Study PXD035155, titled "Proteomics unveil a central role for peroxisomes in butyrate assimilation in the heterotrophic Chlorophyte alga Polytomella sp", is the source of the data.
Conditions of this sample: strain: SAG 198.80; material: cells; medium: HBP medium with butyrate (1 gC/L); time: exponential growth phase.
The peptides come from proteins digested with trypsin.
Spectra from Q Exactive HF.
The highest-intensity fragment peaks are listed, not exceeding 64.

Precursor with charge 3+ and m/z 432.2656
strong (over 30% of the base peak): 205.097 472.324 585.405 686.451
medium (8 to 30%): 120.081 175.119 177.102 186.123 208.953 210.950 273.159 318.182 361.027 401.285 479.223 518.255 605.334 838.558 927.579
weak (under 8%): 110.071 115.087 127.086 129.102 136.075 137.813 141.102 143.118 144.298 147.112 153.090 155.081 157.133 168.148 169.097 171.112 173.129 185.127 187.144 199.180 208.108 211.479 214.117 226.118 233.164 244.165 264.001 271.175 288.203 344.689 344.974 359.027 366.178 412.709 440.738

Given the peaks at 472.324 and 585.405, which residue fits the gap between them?
Peak-to-peak difference 113.081; matches leucine or isoleucine (L/I), residue mass 113.084.

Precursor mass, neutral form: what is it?
Take the m/z, subtract 1.00728, multiply what remains by 3, and you get 1293.775 Da.

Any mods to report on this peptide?
None.

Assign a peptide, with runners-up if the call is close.
NVGPAGLTIAIIR
Certainty: very strong

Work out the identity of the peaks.
internal GP-CO = 127.086; internal PA-CO = 141.102; internal GL-CO = 143.118; internal GP = 155.081; internal IA-CO = 157.133; internal PA = 169.097; internal GL = 171.112; y1+ = 175.119; internal IA = 185.127; a2+ = 186.123; b2+ = 214.117; internal GPA = 226.118; y2-NH3+ = 271.175; y2+ = 288.203; y3+ = 401.285; y4+ = 472.324; b6-NH3+ = 479.223; y5+ = 585.405; y6+ = 686.451

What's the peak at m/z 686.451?
m/z: 686.451 | Ion: y6+ | Description: the last 6 residues (TIAIIR), charge 1+

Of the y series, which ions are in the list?
y1, y2, y3, y4, y5 and y6.

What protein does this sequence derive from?
Phosphoserine aminotransferase (PPAR00522_LOCUS22059, A0A7S0VRF6, Polytomella parva), residues 227 to 239.

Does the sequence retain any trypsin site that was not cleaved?
No.